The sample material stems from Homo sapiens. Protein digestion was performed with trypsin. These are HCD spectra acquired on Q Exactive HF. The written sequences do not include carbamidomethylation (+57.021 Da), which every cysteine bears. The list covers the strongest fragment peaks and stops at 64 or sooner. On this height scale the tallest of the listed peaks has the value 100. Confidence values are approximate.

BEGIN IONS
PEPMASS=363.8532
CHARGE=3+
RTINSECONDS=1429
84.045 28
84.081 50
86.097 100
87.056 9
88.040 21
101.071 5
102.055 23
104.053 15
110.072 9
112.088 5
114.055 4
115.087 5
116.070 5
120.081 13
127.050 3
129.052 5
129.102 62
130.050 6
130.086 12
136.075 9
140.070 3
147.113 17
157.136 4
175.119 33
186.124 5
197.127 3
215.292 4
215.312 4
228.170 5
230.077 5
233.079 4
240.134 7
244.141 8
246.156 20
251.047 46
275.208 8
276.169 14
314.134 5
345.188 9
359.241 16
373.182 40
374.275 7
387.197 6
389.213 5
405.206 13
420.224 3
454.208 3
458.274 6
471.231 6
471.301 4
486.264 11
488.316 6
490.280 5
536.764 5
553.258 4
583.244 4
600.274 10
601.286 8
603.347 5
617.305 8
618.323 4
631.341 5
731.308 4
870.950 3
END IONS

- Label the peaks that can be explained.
  175.119 y1 | 246.156 y2 | 359.241 y3 | 490.280 y4 | 471.231 b4 | 600.274 b5 | 731.308 b6 | 454.208 b4-NH3 | 583.244 b5-NH3 | 101.071 a1 | 84.045 imm(E-H2O) | 86.097 imm(L/I) | 102.055 imm(E) | 104.053 imm(M) | 112.088 imm(R-NH3)

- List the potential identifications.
  QRGEEMIAR, high, 98%

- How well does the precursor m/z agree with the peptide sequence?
  Calculated m/z 363.8538 implies an error of -1.7 ppm.